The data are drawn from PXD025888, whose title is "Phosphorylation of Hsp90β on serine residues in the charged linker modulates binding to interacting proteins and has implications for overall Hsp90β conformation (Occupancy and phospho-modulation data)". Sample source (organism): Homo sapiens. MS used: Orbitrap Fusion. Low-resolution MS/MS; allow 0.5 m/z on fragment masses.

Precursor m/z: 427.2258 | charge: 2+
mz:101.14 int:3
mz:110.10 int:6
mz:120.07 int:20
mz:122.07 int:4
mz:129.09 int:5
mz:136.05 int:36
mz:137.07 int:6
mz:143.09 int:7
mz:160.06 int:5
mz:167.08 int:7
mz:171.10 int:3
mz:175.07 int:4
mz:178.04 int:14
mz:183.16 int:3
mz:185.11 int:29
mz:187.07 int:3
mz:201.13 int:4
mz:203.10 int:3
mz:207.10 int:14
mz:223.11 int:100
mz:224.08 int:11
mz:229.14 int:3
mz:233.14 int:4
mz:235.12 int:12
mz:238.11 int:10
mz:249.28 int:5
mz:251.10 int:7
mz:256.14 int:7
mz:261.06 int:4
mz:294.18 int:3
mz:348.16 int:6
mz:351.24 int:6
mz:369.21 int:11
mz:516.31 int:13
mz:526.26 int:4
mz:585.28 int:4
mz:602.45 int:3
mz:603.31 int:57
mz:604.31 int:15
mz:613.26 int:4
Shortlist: {"SYSFIAR[+10.0083]": "99%"}
Calculated mass: 852.4369 Da | Intensity explained: 70% | Bond coverage: 5 of 6 | From protein: Calcium homeostasis endoplasmic reticulum protein (CHERP, Q8IWX8) | Species: Homo sapiens | Precursor neutral mass: 852.437 Da | Stretches of unproven order: S1-Y2
Peaks accounted for: 120.07 (imm F), 136.05 (imm Y), 167.08 (y1-H2O), 185.11 (y1), 223.11 (a2), 233.14 (b2-H2O), 238.11 (y2-H2O), 251.10 (b2), 256.14 (y2), 351.24 (y3-H2O), 369.21 (y3), 516.31 (y4), 585.28 (y5-H2O), 603.31 (y5), 604.31 (y5 M+1)